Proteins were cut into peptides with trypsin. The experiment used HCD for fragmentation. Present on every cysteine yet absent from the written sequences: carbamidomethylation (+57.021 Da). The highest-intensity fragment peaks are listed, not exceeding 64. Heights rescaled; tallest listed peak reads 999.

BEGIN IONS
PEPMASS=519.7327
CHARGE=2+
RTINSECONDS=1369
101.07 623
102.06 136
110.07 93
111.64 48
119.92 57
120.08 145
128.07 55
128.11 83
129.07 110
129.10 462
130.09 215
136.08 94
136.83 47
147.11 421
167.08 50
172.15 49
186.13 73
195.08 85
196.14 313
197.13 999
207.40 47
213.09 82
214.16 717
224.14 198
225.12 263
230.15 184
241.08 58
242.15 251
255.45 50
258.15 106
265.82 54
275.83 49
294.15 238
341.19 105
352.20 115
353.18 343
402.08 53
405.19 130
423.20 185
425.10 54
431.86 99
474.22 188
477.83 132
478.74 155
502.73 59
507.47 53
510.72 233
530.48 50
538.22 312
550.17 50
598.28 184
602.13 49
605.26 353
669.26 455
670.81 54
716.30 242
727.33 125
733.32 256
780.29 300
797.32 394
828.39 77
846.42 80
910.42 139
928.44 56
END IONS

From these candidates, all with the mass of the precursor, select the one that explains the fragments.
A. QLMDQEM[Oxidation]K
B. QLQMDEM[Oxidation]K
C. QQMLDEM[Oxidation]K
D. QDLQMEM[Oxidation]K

The answer is B.

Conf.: 0.99
Peak assignments:
147.11  y_1
294.15  y_2
423.20  y_3
538.22  y_4
669.26  y_5
797.32  y_6
242.15  b_2
129.10  y_1-H2O
130.09  y_1-NH3
230.15  y_2-CH4SO
405.19  y_3-H2O
474.22  y_4-CH4SO
605.26  y_5-CH4SO
733.32  y_6-CH4SO
780.29  y_6-NH3
224.14  b_2-H2O
225.12  b_2-NH3
352.20  b_3-H2O
353.18  b_3-NH3
101.07  a_1
214.16  a_2
510.72  precursor-H2O^2+
102.06  imm E